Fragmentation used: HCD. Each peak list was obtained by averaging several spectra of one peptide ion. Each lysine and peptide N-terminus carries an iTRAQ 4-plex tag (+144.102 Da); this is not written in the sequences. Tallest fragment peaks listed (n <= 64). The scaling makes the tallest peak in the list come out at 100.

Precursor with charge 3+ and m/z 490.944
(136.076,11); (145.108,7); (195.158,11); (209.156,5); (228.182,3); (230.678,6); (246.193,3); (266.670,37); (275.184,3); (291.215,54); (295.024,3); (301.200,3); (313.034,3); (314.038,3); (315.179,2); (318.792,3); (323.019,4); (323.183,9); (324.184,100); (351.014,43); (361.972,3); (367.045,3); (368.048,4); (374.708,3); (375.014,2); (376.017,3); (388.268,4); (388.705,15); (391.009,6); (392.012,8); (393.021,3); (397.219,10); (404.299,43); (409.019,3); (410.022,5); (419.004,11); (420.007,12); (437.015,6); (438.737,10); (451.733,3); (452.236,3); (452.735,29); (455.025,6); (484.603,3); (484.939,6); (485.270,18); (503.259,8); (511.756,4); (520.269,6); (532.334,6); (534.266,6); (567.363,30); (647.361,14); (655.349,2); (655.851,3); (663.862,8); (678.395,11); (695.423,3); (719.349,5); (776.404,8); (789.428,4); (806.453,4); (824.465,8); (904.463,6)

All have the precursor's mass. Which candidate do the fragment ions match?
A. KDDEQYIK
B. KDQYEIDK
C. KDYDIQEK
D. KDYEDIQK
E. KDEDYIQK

A, that is, KDDEQYIK. Ion types: b and y; matched: 15 for A, 4 for B, 7 for C, 10 for D and 7 for E.

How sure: 99%
Annotated peaks:
y1 291.215
y2 404.299
y3 567.363
y4 695.423
y5 824.465
b1++ 209.156
b2 532.334
b2++ 266.670
b3 647.361
b3++ 324.184
b4 776.404
b4++ 388.705
b5 904.463
b5++ 452.735
b6++ 534.266
y4-NH3 678.395
y5-H2O 806.453
b3-H2O++ 315.179
parent-H2O+++ 484.939
parent-NH3+++ 485.270
Imm-Y 136.076
whole tag 145.108